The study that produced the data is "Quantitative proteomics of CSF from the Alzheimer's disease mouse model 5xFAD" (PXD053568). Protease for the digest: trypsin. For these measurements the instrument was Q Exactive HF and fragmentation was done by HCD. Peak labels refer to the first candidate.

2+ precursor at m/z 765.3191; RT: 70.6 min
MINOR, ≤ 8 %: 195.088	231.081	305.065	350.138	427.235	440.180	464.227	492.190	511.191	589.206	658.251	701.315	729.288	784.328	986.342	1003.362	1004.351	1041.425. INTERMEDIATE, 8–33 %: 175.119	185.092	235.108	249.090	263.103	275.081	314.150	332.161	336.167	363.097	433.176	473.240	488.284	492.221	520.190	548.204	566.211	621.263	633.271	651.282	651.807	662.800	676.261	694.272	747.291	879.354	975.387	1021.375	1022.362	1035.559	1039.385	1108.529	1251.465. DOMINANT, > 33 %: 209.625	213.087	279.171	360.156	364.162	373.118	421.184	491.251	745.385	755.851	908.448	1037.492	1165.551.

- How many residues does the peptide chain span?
  The peptide has 13 residues.

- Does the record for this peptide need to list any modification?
  Yes, it carries oxidation on M1 and carbamidomethylation on C9.

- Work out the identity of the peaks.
  b2-CH4SO (185.092), b2-H2O (231.081), b2 (249.090), y2 (279.171), b3 (350.138), internal PDF (360.156), internal C[Carbamidomethyl]PD (373.118), b4-H2O (433.176), y4-H2O (473.240), y4 (491.251), internal C[Carbamidomethyl]PDF (520.190), b5-H2O (548.204), b5 (566.211), y5-H2O (633.271), y5 (651.282), b6-H2O (676.261), b6 (694.272), b7-CH4SO (701.315), b8 (879.354), b9-CH4SO (975.387), b9-H2O (1021.375), b9-NH3 (1022.362), b9 (1039.385), b11 (1251.465)

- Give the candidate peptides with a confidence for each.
  M[Oxidation]TTTDQANC[Carbamidomethyl]PDFL
Reliability: confident